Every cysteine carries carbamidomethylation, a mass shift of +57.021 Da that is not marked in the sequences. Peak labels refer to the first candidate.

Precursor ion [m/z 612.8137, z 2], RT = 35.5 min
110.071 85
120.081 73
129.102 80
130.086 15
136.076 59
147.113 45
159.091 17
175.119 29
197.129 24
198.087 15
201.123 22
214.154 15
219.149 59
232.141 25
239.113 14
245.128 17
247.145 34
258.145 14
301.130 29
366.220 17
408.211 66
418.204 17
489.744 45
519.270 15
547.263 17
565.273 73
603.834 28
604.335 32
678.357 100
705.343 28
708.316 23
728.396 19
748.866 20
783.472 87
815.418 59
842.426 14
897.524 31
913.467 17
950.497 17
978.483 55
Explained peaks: [(175.119, "y1"), (232.141, "y2"), (418.204, "y4"), (565.273, "y5"), (678.357, "y6"), (815.418, "y7"), (408.211, "y7^2+"), (978.483, "y8"), (489.744, "y8^2+"), (247.145, "b2"), (547.263, "b4"), (219.149, "a2"), (519.270, "a4"), (301.130, "int YH"), (110.071, "imm(H)"), (120.081, "imm(F)"), (136.076, "imm(Y)")]
Likeliest peptide: FVYHLFGEGR (99%)
Error: +3.3 ppm; Intensity explained: 58%; Precursor neutral mass: 1223.613 Da

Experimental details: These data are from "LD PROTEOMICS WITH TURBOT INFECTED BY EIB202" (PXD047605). Sample source (organism): Scophthalmus maximus. Conditions of this sample: material: liver lipid droplets; time: 48 hours post-injection; treatment: PBS injection (control). Protein cleavage by trypsin. Run on Q Exactive HF, fragmented with HCD.